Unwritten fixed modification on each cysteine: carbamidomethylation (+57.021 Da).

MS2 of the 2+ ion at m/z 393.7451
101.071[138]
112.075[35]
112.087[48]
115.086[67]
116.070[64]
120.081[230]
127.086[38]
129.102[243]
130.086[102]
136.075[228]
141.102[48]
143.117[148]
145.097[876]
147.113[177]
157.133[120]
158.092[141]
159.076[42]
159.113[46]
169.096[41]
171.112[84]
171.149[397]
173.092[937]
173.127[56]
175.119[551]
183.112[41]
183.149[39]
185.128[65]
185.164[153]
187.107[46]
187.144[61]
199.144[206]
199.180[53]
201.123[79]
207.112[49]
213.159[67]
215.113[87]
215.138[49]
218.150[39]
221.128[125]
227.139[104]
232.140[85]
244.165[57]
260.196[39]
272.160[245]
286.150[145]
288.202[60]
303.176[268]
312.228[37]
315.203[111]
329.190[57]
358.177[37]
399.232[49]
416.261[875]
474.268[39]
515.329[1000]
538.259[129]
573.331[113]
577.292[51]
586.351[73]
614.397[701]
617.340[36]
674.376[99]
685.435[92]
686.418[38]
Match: TAVVIAGR (99%)
PTMs: none; Chemical formula: C34H63N11O10; Mass error: -0.4 ppm; Cleavages seen: 7 of 7; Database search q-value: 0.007; Neutral mass: 785.476 Da; Order taken from the database: none
Ion assignments:
* 112.087 = imm R-NH3
* 143.117 = internal AV-CO
* 145.097 = a(2)+
* 157.133 = internal IA-CO
* 158.092 = y(1)-NH3+
* 171.112 = internal AV
* 171.149 = internal VV-CO
* 173.092 = b(2)+
* 175.119 = y(1)+
* 185.128 = internal IA
* 185.164 = internal VI-CO
* 199.144 = internal VV
* 213.159 = internal VI
* 215.113 = y(2)-NH3+
* 232.140 = y(2)+
* 244.165 = a(3)+
* 272.160 = b(3)+
* 286.150 = y(3)-NH3+
* 303.176 = y(3)+
* 312.228 = internal VVI
* 399.232 = y(4)-NH3+
* 416.261 = y(4)+
* 515.329 = y(5)+
* 614.397 = y(6)+
* 685.435 = y(7)+

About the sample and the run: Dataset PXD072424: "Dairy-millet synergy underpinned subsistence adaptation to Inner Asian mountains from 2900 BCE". Sample origin: Homo sapiens. Dental calculus (5–10 mg) demineralized in 0.5 M EDTA, lysed in SDS/DTT buffer, FASP with urea washes, iodoacetamide alkylation, overnight trypsin digestion, C18 StageTip cleanup; label-free LC-MS/MS on a Q Exactive HF-X. The sample: material: dental calculus; extract: EDTA demineralization, FASP tryptic digest. Proteins were cut into peptides with trypsin.